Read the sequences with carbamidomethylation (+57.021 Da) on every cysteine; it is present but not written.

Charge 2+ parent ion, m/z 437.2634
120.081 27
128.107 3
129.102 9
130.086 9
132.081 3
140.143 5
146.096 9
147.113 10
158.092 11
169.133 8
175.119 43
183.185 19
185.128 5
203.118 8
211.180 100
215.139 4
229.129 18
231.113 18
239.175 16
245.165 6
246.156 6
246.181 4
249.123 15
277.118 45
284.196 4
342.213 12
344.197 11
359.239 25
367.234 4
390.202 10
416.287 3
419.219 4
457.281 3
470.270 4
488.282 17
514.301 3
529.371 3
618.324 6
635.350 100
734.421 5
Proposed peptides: {"(+26)-IVFEIAR": "fairly high, 90%"}
Modified residues: an acetaldehyde adduct on the N-terminus
Calculated mass: 872.5120 Da
Intensity explained: 76%
Observed mass: 872.512 Da
Order not fixed by the main ion series: none
Assignments: 120.08 is Imm-F, 158.09 is y1-NH3, 175.12 is y1, 185.13 is internal-IA, 211.18 is a2, 229.13 is y2-NH3, 239.18 is b2, 246.16 is y2, 249.12 is internal-FE-CO, 277.12 is internal-FE, 342.21 is y3-NH3, 359.24 is y3, 390.20 is internal-FEI, 470.27 is y4-H2O, 488.28 is y4, 618.32 is y5-NH3, 635.35 is y5, 734.42 is y6

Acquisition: The sample was prepared from Treponema denticola ATCC 35405. Sample details: strain: ATCC 35405. The protease here was trypsin. Note that the instrument was Q Exactive.